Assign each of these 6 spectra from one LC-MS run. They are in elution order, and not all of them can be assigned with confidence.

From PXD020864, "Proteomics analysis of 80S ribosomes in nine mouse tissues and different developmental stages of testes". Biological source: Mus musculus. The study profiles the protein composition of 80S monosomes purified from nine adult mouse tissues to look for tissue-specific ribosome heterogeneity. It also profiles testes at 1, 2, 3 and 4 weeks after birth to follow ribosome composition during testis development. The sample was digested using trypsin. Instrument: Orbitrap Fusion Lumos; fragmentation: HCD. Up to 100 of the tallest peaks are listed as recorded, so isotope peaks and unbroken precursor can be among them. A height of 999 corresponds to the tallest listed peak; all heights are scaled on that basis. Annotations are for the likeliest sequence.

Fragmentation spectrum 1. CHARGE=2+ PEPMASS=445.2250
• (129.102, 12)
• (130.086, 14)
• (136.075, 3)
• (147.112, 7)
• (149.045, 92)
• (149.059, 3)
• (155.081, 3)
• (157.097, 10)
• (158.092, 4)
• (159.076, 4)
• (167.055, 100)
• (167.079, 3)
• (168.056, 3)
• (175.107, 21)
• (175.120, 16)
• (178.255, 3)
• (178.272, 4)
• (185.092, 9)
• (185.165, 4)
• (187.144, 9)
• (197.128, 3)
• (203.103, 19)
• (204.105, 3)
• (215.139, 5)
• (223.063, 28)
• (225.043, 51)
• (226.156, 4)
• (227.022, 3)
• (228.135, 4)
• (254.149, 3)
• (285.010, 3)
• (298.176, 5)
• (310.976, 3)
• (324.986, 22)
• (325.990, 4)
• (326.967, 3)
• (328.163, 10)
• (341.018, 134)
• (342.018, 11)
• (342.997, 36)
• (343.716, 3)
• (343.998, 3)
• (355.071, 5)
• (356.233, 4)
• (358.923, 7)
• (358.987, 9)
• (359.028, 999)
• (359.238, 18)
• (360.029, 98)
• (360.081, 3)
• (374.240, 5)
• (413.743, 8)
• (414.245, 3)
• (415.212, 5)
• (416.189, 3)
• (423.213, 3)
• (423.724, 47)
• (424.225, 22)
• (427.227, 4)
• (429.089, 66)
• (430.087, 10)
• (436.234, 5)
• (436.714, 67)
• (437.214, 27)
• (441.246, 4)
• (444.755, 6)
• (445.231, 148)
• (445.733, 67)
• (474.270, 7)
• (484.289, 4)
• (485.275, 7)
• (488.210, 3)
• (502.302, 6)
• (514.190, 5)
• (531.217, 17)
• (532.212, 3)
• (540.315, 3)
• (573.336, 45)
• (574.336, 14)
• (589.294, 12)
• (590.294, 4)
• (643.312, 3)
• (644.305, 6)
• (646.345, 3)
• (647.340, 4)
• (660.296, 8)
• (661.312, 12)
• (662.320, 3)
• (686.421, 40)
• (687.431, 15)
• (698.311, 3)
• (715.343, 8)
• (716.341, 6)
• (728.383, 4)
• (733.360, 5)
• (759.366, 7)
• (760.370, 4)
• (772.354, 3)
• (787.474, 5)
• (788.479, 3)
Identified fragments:
y1 +R: 175.120
y3 +LA: 359.238
y4 +D: 474.270
y5 +D: 589.294
b3 +(+43.01)-TRD: 416.189
b4 +D: 531.217
b5 +L: 644.305
b6 +A: 715.343
y1-NH3: 158.092
b4-NH3: 514.190
b6-NH3: 698.311
prec-NH3(2+): 436.714
prec(2+): 445.231
prec-NH3(2+) M+1: 437.214
prec(2+) M+1: 445.733
y5 M+1: 590.294
b6 M+1: 716.341
Candidate sequences:
1. (+43.01)-TRDDLAR - 35%
2. other - 65%

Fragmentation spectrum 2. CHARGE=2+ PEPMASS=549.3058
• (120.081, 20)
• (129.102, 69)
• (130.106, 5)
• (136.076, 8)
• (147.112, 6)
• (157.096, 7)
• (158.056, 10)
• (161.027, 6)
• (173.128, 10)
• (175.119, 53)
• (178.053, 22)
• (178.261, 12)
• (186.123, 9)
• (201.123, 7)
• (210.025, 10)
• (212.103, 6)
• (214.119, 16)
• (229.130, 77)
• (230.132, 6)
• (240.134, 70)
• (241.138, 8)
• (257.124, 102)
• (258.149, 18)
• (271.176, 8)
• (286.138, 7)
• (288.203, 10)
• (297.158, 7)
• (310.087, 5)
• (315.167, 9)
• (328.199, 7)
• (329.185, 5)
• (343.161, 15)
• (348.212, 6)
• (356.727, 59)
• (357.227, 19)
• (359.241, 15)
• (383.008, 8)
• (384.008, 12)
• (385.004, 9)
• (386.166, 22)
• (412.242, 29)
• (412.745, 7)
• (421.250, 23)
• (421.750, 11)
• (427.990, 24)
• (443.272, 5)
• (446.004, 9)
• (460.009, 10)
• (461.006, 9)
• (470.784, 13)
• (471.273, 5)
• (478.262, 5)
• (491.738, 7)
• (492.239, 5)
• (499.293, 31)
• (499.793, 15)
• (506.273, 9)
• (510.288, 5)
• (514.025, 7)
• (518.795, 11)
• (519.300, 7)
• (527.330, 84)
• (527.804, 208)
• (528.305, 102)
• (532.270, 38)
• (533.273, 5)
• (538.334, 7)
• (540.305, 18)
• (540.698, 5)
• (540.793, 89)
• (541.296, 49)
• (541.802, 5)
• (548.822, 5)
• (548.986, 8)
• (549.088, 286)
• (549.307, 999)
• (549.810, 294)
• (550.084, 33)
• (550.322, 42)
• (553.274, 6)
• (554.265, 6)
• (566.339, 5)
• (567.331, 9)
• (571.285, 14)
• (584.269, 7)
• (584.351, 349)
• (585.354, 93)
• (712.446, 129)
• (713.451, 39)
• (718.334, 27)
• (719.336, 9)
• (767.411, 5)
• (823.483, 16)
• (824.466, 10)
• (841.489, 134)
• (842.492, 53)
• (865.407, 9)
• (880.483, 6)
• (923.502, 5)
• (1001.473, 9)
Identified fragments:
y1 +R: 175.119
y2 +L: 288.203
y3 +A: 359.241
y5 +PA: 527.330
y6 +G: 584.351
y7 +K: 712.446
y7(2+): 356.727
y8 +E: 841.489
y8(2+): 421.250
y9(2+) +V: 470.784
y10(2+) +G: 499.293
b2 +(+43.01)-GG: 158.056
b3 +V: 257.124
b4 +E: 386.166
b6 +KG: 571.285
b10: 923.502
y2-NH3: 271.176
y6-NH3: 567.331
y7-NH3(2+): 348.212
y8-H2O: 823.483
y8-NH3: 824.466
y8-H2O(2+): 412.242
b6-H2O: 553.274
a3: 229.130
prec-H2O(2+): 540.305
prec-NH3(2+): 540.793
prec(2+): 549.307
int(GV-CO): 129.102
int(GV): 157.096
int(KG): 186.123
int(PAA): 240.134
int(GVE): 286.138
int(GPAA): 297.158
int(EKG): 315.167
int(GV-CO) M+1: 130.106
a3 M+1: 230.132
int(PAA) M+1: 241.138
y7(2+) M+1: 357.227
y8-H2O(2+) M+1: 412.745
y8(2+) M+1: 421.750
y10(2+) M+1: 499.793
prec-NH3(2+) M+1: 541.296
prec-NH3(2+) M+2: 541.802
prec(2+) M+1: 549.810
y6 M+1: 585.354
y7 M+1: 713.451
y8 M+1: 842.492
Candidate sequences:
1. (+43.01)-GGVEKGPAALR - 85%
2. other - 15%
Theoretical neutral mass: 1096.5989 Da
Species: Mus musculus
Residues the ladder does not order: P7-A8

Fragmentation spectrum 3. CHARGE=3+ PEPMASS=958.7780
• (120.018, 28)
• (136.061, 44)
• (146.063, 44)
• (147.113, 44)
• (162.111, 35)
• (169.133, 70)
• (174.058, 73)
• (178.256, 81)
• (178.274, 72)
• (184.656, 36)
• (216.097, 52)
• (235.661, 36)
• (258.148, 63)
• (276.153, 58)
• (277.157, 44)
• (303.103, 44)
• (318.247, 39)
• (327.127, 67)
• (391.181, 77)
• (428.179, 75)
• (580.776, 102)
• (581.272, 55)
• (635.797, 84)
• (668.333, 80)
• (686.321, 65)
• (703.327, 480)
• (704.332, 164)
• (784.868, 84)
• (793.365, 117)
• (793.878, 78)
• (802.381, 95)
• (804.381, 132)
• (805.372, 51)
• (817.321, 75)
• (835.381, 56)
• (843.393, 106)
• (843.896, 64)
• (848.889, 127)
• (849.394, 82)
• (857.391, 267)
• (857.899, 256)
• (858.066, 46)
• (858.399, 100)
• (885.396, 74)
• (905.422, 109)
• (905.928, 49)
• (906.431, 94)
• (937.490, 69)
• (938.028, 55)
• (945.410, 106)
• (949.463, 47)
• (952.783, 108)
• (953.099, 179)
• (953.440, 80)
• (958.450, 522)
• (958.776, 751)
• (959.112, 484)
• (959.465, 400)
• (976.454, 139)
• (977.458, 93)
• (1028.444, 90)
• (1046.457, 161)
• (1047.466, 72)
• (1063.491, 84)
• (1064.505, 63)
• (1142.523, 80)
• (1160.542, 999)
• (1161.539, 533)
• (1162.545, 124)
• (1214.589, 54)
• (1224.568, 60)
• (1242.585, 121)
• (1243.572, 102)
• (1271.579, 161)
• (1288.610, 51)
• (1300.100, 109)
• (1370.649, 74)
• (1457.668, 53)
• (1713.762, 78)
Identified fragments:
y1 +K: 147.113
y2 +E: 276.153
y3 +D: 391.181
y7: 703.327
y8 +T: 804.381
y9 +T: 905.422
y10 +A: 976.454
y11 +S: 1063.491
y12 +P: 1160.542
y12(2+): 580.776
y13 +Q: 1288.610
y23(2+): 1214.589
b11: 1243.572
b12(2+) +Q: 686.321
b14(2+) +SQ: 793.878
b24(2+): 1242.585
b25(2+) +D: 1300.100
y2-H2O: 258.148
y11-NH3: 1046.457
y12-H2O: 1142.523
y13-NH3: 1271.579
y13-H2O(2+): 635.797
y17-NH3(2+): 857.391
b14-H2O(2+): 784.868
b15-H2O(2+): 848.889
prec-H2O(3+): 952.783
prec-NH3(3+): 953.099
prec(3+): 958.776
int(QS): 216.097
int(PSGAD): 428.179
int(PVQSQQ): 668.333
y7 M+1: 704.332
b15-H2O(2+) M+1: 849.394
y17-NH3(2+) M+1: 857.899
y17-NH3(2+) M+2: 858.399
y9 M+1: 906.431
prec-NH3(3+) M+1: 953.440
prec(3+) M+1: 959.112
y10 M+1: 977.458
y11-NH3 M+1: 1047.466
y12 M+1: 1161.539
y12 M+2: 1162.545
Candidate sequences:
1. MEEGGRDK(+43.01)TPVQSQQPSATTPSGADEK - 75%
2. (+43.01)-MEEGGRDKTPVQSQQPSATTPSGADEK - 10%
3. other - 15%
Localization is not certain.
Species: Mus musculus

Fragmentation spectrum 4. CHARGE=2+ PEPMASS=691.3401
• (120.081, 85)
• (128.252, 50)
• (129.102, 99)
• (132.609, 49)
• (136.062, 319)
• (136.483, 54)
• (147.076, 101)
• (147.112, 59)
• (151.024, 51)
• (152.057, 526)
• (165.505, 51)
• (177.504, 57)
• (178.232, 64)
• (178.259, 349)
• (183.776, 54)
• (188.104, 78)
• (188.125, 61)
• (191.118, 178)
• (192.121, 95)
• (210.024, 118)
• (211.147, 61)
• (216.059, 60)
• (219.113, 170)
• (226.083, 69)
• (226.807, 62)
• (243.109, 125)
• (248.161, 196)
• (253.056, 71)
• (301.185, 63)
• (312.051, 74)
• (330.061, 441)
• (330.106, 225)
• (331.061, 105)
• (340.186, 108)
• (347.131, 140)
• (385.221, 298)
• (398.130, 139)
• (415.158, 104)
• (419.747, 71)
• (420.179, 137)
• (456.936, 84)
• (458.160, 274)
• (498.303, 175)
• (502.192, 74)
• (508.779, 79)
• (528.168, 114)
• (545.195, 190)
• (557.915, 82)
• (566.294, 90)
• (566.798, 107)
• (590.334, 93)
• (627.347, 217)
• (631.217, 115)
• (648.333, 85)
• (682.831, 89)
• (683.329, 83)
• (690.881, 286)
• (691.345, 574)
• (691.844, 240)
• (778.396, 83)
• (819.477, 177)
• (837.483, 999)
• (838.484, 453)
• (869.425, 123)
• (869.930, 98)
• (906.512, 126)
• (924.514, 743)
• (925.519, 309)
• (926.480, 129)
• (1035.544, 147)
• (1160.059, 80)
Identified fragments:
y1 +K: 147.112
y2 +T: 248.161
y3 +H: 385.221
y4 +L: 498.303
y5 +E: 627.347
y7 +PI: 837.483
y8 +S: 924.514
b2 +(+43.01)-GD: 216.059
b3 +N: 330.106
b4 +Q: 458.160
b5 +S: 545.195
y1-H2O: 129.102
y7-H2O: 819.477
y8-H2O: 906.512
y9-NH3: 1035.544
b5-NH3: 528.168
prec-NH3(2+): 682.831
int(NQ): 243.109
int(PIE): 340.186
prec-NH3(2+) M+1: 683.329
y7 M+1: 838.484
y8 M+1: 925.519
Candidate sequences:
1. (+43.01)-GDNQSPIELHTK - 90%
Theoretical neutral mass: 1380.6634 Da
Species: Mus musculus
Residues the ladder does not order: G1-D2, P6-I7

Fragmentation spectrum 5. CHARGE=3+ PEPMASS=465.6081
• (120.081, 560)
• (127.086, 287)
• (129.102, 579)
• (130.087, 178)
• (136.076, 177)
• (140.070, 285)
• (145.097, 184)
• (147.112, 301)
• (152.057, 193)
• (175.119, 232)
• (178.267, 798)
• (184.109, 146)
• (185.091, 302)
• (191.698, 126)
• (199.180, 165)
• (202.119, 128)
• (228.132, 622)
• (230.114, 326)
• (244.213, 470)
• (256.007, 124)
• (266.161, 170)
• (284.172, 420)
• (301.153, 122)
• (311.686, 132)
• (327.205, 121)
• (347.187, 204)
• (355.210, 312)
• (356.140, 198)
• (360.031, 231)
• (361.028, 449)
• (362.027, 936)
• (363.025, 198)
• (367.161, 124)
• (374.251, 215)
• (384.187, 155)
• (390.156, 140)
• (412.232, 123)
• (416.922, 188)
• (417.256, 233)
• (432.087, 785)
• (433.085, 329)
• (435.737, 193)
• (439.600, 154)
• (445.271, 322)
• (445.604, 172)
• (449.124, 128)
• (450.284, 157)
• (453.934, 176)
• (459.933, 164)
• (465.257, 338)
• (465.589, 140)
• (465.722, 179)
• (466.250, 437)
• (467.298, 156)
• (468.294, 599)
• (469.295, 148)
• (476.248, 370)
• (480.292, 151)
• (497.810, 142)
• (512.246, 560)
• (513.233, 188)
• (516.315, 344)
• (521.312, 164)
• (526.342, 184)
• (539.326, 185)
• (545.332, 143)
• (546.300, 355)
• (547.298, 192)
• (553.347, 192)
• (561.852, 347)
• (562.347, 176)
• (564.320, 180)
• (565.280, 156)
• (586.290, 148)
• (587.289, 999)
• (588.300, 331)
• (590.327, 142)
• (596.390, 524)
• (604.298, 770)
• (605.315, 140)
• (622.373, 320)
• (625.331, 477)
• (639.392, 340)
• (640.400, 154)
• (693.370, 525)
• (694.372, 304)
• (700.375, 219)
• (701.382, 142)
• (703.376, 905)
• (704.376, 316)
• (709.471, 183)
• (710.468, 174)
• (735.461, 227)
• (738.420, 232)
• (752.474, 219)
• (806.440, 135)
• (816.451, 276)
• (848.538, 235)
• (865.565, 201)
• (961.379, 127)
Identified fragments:
y1 +K: 147.112
y2 +H: 284.172
y3 +A: 355.210
y4 +L: 468.294
y5 +K(+43.01): 639.392
y6 +L: 752.474
y7 +L: 865.565
b2 +QT: 230.114
b3 +A: 301.153
y1-H2O: 129.102
y1-NH3: 130.087
y2-H2O: 266.161
y4-H2O: 450.284
y5-NH3: 622.373
y5-NH3(2+): 311.686
y6-NH3: 735.461
y7-NH3: 848.538
y9-NH3(2+): 539.326
b4-H2O: 384.187
b5-H2O: 512.246
b5-NH3: 513.233
b6-H2O: 625.331
b7-H2O: 738.420
a2: 202.119
prec-NH3(3+): 459.933
y4 M+1: 469.295
y5 M+1: 640.400
Candidate sequences:
1. QTATQLLK(+43.01)LAHK - 85%
2. other - 15%
Theoretical neutral mass: 1393.8041 Da
Species: Mus musculus
Residues the ladder does not order: Q1-T2, T4-Q5

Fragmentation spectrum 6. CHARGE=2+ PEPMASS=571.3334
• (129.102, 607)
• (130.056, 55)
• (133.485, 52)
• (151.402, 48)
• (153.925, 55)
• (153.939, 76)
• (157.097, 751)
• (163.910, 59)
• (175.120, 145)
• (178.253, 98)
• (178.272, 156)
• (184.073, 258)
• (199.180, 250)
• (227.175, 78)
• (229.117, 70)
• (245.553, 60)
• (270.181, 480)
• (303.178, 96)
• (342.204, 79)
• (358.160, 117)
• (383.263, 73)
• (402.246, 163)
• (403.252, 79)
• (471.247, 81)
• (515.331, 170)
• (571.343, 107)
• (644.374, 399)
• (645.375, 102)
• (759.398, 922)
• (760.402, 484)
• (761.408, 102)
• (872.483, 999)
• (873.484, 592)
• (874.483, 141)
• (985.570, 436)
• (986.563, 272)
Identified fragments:
y1 +R: 175.120
y2 +Q: 303.178
y3 +V: 402.246
y4 +L: 515.331
y5 +E: 644.374
y6 +D: 759.398
y7 +L: 872.483
y8 +I: 985.570
b1 +(+43.01)-I: 157.097
b2 +I: 270.181
b3 +L: 383.263
a1: 129.102
int(IL-CO): 199.180
int(IL): 227.175
int(LD): 229.117
int(ILD): 342.204
int(LDE): 358.160
int(ILDE): 471.247
y3 M+1: 403.252
y5 M+1: 645.375
y6 M+1: 760.402
y6 M+2: 761.408
y7 M+1: 873.484
y7 M+2: 874.483
Candidate sequences:
1. (+43.01)-IILDELVQR - 90%
Theoretical neutral mass: 1140.6503 Da
Residues the ladder does not order: none